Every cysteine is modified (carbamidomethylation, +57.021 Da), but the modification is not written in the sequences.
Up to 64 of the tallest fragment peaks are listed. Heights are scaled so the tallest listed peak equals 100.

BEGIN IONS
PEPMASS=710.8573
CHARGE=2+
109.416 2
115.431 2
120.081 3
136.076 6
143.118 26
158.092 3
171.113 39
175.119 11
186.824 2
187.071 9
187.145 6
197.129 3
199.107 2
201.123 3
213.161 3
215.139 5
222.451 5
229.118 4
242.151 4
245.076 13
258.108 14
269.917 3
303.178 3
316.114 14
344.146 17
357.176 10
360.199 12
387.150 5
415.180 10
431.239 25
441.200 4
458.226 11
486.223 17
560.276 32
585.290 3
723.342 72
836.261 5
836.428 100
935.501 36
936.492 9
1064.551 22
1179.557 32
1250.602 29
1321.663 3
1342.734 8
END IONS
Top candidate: VAADEVLYEAGGAR
Assignment confidence: firm, 99%
PTMs: none; Molecular formula: C61H97N17O22; Mass error: +0.4 ppm; Matched intensity: 91%; Backbone bonds with an ion: 12 of 13; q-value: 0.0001; Observed mass: 1419.700 Da; Residues the ladder does not order: G12-A13
Explained peaks: 136.076 (immonium Y); 143.118 (a2); 158.092 (y1-NH3); 171.113 (b2); 175.119 (y1); 187.071 (int AD); 201.123 (int EV-CO); 213.161 (int VL); 229.118 (int EV); 242.151 (b3); 245.076 (int DE); 258.108 (int AAD); 303.178 (y3); 316.114 (int ADE); 344.146 (int DEV); 357.176 (b4); 360.199 (y4); 387.150 (int AADE); 415.180 (int ADEV); 431.239 (y5); 458.226 (a5); 486.223 (b5); 560.276 (y6); 585.290 (b6); 723.342 (y7); 836.428 (y8); 935.501 (y9); 1064.551 (y10); 1179.557 (y11); 1250.602 (y12); 1321.663 (y13)

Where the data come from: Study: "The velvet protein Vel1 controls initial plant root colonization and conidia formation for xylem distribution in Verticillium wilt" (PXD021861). Material from Verticillium dahliae JR2 was analysed. Conditions of this sample: strain: JR2; material: mycelium; medium: potato dextrose medium; time: 72 h growth; extract: GFP-Trap affinity pull-down. Proteins were digested with trypsin. The experiment used Q Exactive HF as its mass spectrometer. Multiply charged fragments may be listed at their singly charged m/z, since the data were charge-deconvoluted.